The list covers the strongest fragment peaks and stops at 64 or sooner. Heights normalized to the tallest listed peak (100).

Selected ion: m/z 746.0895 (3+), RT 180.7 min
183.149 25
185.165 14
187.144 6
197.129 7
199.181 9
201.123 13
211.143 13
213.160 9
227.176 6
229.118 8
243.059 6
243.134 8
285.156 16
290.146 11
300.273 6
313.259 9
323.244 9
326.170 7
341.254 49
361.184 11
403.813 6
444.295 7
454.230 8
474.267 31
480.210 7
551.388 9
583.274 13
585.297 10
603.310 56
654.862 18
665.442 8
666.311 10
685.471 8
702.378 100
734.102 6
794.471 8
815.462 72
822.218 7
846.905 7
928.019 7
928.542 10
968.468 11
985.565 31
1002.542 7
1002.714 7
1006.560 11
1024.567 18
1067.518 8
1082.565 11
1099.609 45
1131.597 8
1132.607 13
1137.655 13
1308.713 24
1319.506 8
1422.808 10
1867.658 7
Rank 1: KIVPLNEETINGLLVELADR
Estimated probability: 0.99
Calculated mass: 2235.2474 Da
Share of listed intensity explained: 76%
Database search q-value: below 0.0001
Source protein: Gamma-glutamyl phosphate reductase (proA, Q8KCE9)
Species: Chlorobaculum tepidum
Observed mass: 2235.247 Da
Fragment assignments:
m/z 702.38: y6+
m/z 815.46: y7+
m/z 603.31: y5+
m/z 341.25: b3+
m/z 1099.61: y10+
m/z 474.27: y4+
m/z 985.57: y9+
m/z 1308.71: b12+
m/z 654.86: b12++
m/z 1024.57: b9+
m/z 285.16: internal ING
m/z 185.17: internal IV-CO
m/z 211.14: b4-NH3++
m/z 583.27: internal PLNEE
m/z 201.12: internal VE-CO
m/z 1137.66: b10+
m/z 290.15: y2+
m/z 1006.56: b9-H2O+
m/z 361.18: y3+
m/z 585.30: y5-H2O+
m/z 928.54: y8+
m/z 323.24: b3-H2O+
m/z 313.26: a3+
m/z 551.39: b5+
m/z 213.16: internal IV
m/z 199.18: internal LL-CO
m/z 229.12: internal VE
m/z 454.23: internal PLNE
m/z 243.13: internal EL
m/z 794.47: b7+
m/z 197.13: internal VP
m/z 227.18: internal LL

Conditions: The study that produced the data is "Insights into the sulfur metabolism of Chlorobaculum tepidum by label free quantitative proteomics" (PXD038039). Source species: Chlorobaculum tepidum TLS. Experimental condition: material: whole cell lysate; time: 40 hours post incubation. The digest was prepared with trypsin. Method used for fragmentation: HCD.